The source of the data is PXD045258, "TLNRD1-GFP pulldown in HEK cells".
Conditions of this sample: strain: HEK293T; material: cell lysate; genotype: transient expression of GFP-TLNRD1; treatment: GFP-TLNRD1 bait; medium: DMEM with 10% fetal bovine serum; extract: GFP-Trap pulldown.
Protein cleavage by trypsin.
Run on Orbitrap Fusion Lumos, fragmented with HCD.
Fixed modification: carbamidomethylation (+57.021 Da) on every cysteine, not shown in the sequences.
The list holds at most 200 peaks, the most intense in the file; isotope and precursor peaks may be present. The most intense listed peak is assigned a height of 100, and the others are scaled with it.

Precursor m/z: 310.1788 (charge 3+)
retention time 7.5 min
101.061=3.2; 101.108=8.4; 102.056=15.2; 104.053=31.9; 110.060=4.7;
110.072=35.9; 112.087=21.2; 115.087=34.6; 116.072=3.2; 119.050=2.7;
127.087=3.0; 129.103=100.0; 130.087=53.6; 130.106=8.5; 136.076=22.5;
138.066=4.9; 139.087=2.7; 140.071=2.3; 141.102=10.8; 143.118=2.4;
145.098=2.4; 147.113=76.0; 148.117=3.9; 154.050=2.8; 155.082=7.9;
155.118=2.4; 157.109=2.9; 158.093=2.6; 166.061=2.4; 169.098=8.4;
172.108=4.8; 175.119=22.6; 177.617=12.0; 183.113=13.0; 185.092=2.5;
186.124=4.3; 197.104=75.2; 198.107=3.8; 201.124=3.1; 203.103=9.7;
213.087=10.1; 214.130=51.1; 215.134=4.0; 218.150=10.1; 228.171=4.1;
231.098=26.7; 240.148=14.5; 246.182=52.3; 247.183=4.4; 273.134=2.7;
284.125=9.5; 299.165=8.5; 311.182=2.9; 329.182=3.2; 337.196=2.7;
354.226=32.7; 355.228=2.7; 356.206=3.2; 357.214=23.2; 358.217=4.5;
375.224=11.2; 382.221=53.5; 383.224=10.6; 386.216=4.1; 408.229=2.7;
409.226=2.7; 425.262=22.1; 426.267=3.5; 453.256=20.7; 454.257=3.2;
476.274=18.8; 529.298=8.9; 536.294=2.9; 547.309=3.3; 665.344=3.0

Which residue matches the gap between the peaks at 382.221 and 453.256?
The gap comes to 71.035. The residue that fits is alanine (A), residue mass 71.037.

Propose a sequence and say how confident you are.
GRPAATEVK, near certain, 99%

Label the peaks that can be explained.
immonium K (101.108); immonium E (102.056); immonium R-NH3 (112.087); y1-H2O (129.103); y1-NH3 (130.087); y1-H2O iso1 (130.106); internal PA-CO (141.102); y1 (147.113); y1 iso1 (148.117); internal PA (169.098); b2-NH3 (197.104); b2-NH3 iso1 (198.107); internal TE-CO (203.103); internal TE-H2O (213.087); b2 (214.130); b2 iso1 (215.134); y2-H2O (228.171); internal TE (231.098); y2 (246.182); y2 iso1 (247.183); a4 (354.226); a4 iso1 (355.228); y3-H2O (357.214); y3-H2O iso1 (358.217); y3 (375.224); b4 (382.221); b4 iso1 (383.224); a5 (425.262); a5 iso1 (426.267); b5 (453.256); b5 iso1 (454.257); y4 (476.274); y5-H2O (529.298); b6-H2O (536.294); y5 (547.309); b7-H2O (665.344)

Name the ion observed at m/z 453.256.
m/z 453.256 represents b5, namely the first 5 residues (GRPAA), charge 1+.